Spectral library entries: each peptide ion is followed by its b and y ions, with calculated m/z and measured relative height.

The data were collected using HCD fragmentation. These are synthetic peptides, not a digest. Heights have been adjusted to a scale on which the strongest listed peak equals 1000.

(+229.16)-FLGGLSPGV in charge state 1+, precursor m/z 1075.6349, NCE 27
272.160 | 70 y3; 359.193 | 20 y4; 377.239 | 100 b1;
490.323 | 170 b2; 547.344 | 90 b3; 604.366 | 120 b4;
699.404 | 30 y8; 717.450 | 470 b5; 804.482 | 1000 b6;
958.556 | 50 b8

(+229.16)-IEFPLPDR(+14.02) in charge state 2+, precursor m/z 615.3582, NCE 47
189.135 | 1000 y1; 304.162 | 20 y2; 343.254 | 300 b1;
401.214 | 120 y3; 472.297 | 680 b2; 514.298 | 20 y4;
611.351 | 90 y5; 619.365 | 390 b3; 716.418 | 70 b4;
758.420 | 70 y6; 829.502 | 30 b5; 887.462 | 30 y7

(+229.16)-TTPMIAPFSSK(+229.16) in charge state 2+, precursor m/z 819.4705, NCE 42
331.218 | 1000 b1; 376.276 | 360 y1; 397.734 | 10 y5++;
432.266 | 580 b2; 463.308 | 220 y2; 529.318 | 20 b3;
550.340 | 240 y3; 660.359 | 370 b4; 697.408 | 70 y4;
773.443 | 160 b5; 794.461 | 430 y5; 844.480 | 90 b6;
865.498 | 160 y6; 978.582 | 20 y7; 1206.675 | 40 y9

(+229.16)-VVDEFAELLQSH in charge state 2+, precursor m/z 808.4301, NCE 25
156.077 | 980 y1; 243.109 | 1000 y2; 329.239 | 130 b1;
371.167 | 360 y3; 428.307 | 80 b2; 484.251 | 200 y4;
543.334 | 230 b3; 597.336 | 120 y5; 672.377 | 80 b4;
726.378 | 40 y6; 797.415 | 20 y7; 819.445 | 90 b5;
890.482 | 90 b6; 944.484 | 20 y8; 1019.525 | 280 b7;
1073.526 | 50 y9; 1132.609 | 250 b8; 1188.553 | 10 y10;
1245.693 | 210 b9; 1373.751 | 140 b10; 1460.783 | 100 b11